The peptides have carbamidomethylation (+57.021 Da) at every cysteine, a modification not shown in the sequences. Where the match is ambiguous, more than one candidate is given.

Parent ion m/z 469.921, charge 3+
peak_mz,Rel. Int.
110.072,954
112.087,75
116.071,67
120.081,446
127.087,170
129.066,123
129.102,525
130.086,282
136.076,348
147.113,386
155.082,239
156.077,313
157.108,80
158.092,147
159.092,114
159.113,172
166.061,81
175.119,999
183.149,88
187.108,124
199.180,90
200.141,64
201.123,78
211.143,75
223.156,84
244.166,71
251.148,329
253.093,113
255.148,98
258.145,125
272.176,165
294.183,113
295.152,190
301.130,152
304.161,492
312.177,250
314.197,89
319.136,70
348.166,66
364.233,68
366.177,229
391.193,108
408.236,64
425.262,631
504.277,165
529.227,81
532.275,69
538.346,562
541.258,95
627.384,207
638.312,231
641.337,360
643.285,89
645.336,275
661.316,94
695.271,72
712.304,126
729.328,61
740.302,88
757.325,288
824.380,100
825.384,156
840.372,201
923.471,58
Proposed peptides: {"LDHYNNIIIHR": "99%"}
Modifications: none
Formula: C63H98N20O17
Monoisotopic mass: 1406.7419 Da
Matched intensity: 41%
Bond coverage: 7 of 10
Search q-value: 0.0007
Order not shown by the fragments: L1-H3, Y4-N5
Assigned peaks:
imm(H) 110.072
imm(R-NH3) 112.087
imm(Y) 136.076
y1-H2O 157.108
y1-NH3 158.092
y1 175.119
a2 201.123
y2-NH3 295.152
y2 312.177
b3-H2O 348.166
int IIH 364.233
b3 366.177
y3-NH3 408.236
y3 425.262
y4 538.346
b5 643.285
a6 729.328
b6-NH3 740.302
b6 757.325

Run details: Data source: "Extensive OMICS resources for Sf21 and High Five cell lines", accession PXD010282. Species listed for the study: Spodoptera frugiperda and Trichoplusia ni. Proteolysis: trypsin. Where isotope peaks gave a fragment's charge, it was converted to its singly charged m/z.